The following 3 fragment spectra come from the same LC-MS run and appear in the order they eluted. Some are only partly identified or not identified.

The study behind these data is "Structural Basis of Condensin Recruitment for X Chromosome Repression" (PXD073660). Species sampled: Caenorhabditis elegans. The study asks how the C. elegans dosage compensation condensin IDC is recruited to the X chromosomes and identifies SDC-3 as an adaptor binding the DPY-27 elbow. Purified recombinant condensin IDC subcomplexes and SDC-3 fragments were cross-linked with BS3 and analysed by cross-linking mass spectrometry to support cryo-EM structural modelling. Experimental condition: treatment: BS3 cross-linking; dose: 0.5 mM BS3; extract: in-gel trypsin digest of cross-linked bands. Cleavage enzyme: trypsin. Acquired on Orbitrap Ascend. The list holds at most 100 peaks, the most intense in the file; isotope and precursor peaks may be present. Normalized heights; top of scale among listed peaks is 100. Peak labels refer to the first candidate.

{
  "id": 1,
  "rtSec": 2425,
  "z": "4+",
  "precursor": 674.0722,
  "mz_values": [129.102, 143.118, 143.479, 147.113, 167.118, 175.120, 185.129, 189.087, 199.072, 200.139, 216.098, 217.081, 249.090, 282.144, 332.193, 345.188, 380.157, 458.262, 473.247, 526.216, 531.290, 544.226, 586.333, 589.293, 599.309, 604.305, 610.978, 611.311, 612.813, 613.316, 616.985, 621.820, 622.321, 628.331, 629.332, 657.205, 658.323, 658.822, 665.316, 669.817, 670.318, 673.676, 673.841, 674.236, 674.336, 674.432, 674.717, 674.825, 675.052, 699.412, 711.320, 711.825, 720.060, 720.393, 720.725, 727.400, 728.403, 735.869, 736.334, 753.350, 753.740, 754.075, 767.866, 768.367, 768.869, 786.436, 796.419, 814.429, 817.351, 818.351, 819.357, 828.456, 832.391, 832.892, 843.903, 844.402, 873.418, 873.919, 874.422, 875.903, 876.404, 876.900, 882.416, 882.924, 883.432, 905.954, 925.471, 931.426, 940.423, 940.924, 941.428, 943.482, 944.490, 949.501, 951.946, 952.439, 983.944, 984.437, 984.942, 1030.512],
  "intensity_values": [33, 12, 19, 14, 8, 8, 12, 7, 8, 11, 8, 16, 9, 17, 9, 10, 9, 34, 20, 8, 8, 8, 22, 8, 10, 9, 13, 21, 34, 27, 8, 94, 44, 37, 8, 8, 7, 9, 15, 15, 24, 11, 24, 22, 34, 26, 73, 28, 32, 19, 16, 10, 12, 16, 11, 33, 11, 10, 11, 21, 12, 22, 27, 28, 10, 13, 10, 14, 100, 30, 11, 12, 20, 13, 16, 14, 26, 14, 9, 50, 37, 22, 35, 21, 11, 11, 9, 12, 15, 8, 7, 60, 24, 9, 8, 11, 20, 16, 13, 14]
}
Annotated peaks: [(147.113, "y1"), (332.193, "y3"), (589.293, "y5"), (711.320, "y12 2+"), (767.866, "y13 2+"), (832.391, "y14 2+"), (875.903, "y15 2+"), (940.423, "y16 2+"), (983.944, "y17 2+"), (200.139, "b2"), (628.331, "b6"), (727.400, "b7"), (814.429, "b8"), (943.482, "b9"), (1030.512, "b10"), (129.102, "y1-H2O"), (931.426, "y16-H2O 2+"), (611.311, "b6-NH3"), (796.419, "b8-H2O"), (925.471, "b9-H2O"), (786.436, "a8"), (669.817, "prec-NH3 4+"), (458.262, "SELK internal"), (629.332, "b6 isotope"), (711.825, "y12 2+ isotope"), (728.403, "b7 isotope"), (768.367, "y13 2+ isotope"), (768.869, "y13 2+ 2nd isotope"), (832.892, "y14 2+ isotope"), (876.404, "y15 2+ isotope"), (876.900, "y15 2+ 2nd isotope"), (940.924, "y16 2+ isotope"), (941.428, "y16 2+ 2nd isotope"), (944.490, "b9 isotope"), (984.437, "y17 2+ isotope"), (984.942, "y17 2+ 2nd isotope")]
Proposed peptides:
1. AKAELDVSESELKDMT[-18.0106]IMMEQGQK	possible
2. AKAELDVSESELKD[-18.0106]MTIMMEQGQK	unlikely

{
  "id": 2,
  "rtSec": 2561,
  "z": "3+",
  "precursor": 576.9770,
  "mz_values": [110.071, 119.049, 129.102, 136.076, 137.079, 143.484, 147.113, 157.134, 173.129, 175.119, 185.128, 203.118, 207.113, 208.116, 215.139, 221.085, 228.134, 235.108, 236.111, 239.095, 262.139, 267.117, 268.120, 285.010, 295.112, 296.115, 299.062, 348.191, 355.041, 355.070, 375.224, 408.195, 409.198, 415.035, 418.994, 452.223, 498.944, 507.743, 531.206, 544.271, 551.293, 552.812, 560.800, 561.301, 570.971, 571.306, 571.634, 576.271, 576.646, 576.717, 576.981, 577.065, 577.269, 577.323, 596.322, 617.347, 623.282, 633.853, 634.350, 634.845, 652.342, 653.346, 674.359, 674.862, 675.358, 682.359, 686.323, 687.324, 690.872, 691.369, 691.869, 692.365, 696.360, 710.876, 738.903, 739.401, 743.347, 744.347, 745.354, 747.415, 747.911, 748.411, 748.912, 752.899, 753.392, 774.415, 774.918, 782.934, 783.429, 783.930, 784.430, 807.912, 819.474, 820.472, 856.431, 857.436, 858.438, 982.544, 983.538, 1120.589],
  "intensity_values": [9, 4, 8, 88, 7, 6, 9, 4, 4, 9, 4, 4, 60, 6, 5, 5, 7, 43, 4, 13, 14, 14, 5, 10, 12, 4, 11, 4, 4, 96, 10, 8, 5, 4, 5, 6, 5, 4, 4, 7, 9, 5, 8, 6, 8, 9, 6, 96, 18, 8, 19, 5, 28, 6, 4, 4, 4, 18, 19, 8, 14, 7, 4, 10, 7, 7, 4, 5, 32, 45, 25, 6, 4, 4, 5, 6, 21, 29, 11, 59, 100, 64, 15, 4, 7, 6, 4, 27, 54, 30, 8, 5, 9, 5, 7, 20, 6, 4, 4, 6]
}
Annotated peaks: [(147.113, "y1"), (262.139, "y2"), (375.224, "y3"), (819.474, "y7"), (633.853, "y10 2+"), (690.872, "y11 2+"), (747.415, "y12 2+"), (782.934, "y13 2+"), (235.108, "b2"), (348.191, "b3"), (129.102, "y1-H2O"), (682.359, "y11-NH3 2+"), (738.903, "y12-NH3 2+"), (774.415, "y13-NH3 2+"), (207.113, "a2"), (570.971, "prec-NH3 3+"), (576.646, "prec 3+"), (110.071, "immonium H"), (136.076, "immonium Y"), (137.079, "immonium Y isotope"), (208.116, "a2 isotope"), (236.111, "b2 isotope"), (571.306, "prec-NH3 3+ isotope"), (576.981, "prec 3+ isotope"), (634.350, "y10 2+ isotope"), (691.369, "y11 2+ isotope"), (691.869, "y11 2+ 2nd isotope"), (692.365, "y11 2+ 3rd isotope"), (739.401, "y12-NH3 2+ isotope"), (747.911, "y12 2+ isotope"), (748.411, "y12 2+ 2nd isotope"), (748.912, "y12 2+ 3rd isotope"), (774.918, "y13-NH3 2+ isotope"), (783.429, "y13 2+ isotope"), (783.930, "y13 2+ 2nd isotope"), (784.430, "y13 2+ 3rd isotope"), (820.472, "y7 isotope")]
Proposed peptides:
1. YALNYQRPPLHIDK as its M+1 isotope	possible
2. YALNYQ[+0.9840]RPPLHIDK	unlikely
3. YALN[+0.9840]YQRPPLHIDK	unlikely

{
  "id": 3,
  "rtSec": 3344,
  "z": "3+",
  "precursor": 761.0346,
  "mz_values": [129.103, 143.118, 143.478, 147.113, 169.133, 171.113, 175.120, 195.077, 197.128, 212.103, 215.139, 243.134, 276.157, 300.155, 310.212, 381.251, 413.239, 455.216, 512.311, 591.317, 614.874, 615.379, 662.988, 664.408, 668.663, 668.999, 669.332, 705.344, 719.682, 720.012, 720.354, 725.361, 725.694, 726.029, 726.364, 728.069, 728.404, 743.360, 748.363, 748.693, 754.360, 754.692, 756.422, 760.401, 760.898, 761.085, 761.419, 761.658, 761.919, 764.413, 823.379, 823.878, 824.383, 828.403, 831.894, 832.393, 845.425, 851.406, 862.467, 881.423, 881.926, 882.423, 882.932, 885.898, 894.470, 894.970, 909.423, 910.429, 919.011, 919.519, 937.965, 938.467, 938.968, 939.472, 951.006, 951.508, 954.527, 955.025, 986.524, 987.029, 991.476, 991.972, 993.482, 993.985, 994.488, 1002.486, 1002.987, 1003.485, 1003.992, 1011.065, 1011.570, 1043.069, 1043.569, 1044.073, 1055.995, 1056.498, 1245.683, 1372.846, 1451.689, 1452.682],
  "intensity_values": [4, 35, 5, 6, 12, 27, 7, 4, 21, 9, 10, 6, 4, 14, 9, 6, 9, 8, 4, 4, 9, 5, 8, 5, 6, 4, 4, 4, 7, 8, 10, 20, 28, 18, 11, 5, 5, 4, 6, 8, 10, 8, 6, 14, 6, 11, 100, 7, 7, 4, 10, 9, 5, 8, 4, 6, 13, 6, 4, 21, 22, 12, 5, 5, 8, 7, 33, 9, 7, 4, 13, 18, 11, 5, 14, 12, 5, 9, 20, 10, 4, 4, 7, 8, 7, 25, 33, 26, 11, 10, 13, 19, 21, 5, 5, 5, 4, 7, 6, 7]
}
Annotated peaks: nothing assigned
Proposed peptides: no reliable match